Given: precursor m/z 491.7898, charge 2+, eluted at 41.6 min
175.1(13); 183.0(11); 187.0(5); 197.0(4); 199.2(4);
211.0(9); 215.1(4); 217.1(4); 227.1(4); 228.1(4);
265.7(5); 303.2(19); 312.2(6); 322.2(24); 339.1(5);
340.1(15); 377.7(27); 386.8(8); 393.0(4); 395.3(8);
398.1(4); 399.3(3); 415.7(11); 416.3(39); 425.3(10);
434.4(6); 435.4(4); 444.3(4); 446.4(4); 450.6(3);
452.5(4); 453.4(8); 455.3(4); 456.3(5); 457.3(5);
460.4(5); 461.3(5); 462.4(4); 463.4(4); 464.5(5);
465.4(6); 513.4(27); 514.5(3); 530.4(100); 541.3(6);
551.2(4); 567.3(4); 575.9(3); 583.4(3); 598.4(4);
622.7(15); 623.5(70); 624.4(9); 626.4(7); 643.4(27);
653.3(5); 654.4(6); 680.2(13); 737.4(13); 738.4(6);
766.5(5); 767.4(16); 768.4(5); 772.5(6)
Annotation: y(1) (175.1), y(2) (303.2), y(3) (416.3), y(4) (530.4), y(5) (643.4), y(6) (772.5), b(2) (211.0), b(3) (340.1), b(4) (453.4), b(5) (567.3), y(4)-NH3 (513.4), y(5)-NH3 (626.4), y(6)-H2O²⁺ (377.7), a(2) (183.0), a(3) (312.2), b(3)-H2O or y(5)²⁺ (322.2), y(4)-NH3 iso1 (514.5)
Peptide candidates:
#1 [Gln->pyro-Glu]-QVEINLKR	very strong
PTMs: cyclisation to pyroglutamate on the N-terminus; Matched intensity: 51%; Bonds covered: 6 of 7; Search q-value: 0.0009; Observed mass: 981.565 Da

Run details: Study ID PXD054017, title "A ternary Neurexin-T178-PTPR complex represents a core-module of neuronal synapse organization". The study's record names Mus musculus and Rattus norvegicus. Recorded for this sample: material: brain membrane fraction; treatment: affinity purification with anti-CAC1E; method: Orbitrap Elite, CID top10. Protease: trypsin. Spectra were acquired by CID fragmentation. MS2 resolution: low (0.5 m/z tolerance).